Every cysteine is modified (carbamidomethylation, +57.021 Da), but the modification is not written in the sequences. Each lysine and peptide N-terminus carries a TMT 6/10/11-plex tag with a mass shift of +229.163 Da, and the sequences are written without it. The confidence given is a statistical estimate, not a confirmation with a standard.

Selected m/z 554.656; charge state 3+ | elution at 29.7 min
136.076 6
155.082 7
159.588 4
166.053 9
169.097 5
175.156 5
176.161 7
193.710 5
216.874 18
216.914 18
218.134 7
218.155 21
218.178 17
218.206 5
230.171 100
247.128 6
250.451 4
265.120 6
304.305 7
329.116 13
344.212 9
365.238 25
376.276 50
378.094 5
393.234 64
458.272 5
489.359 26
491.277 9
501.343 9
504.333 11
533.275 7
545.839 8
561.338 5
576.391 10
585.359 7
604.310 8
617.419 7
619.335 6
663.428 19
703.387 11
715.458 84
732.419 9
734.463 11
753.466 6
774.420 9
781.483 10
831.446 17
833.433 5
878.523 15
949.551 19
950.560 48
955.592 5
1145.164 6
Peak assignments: y1 (376.276), y2 (489.359), y3 (576.391), y4 (663.428), y5 (734.463), b3 (533.275), b4 (604.310), b5 (703.387), b6 (774.420), b7 (831.446), cleaved tag (230.171)
Peptide: STDAVAGPASSLK, probability 99%
Mods: only the fixed ones; Molecular formula: C66[13C]8H126N16[15N]2O24; Calculated monoisotopic mass: 1660.9401 Da; Matched intensity: 33%; Backbone bonds with an ion: 10 of 12; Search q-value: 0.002; Order not shown by the fragments: S1-D3

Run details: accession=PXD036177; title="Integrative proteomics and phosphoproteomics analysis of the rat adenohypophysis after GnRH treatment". The sample material stems from Rattus norvegicus. Sample details: material: adenohypophysis; multiplexed conditions: negative control and GnRH (gonadorelin) treated. Protein digestion was performed with trypsin. Instrument: Q Exactive HF (fragmentation by HCD).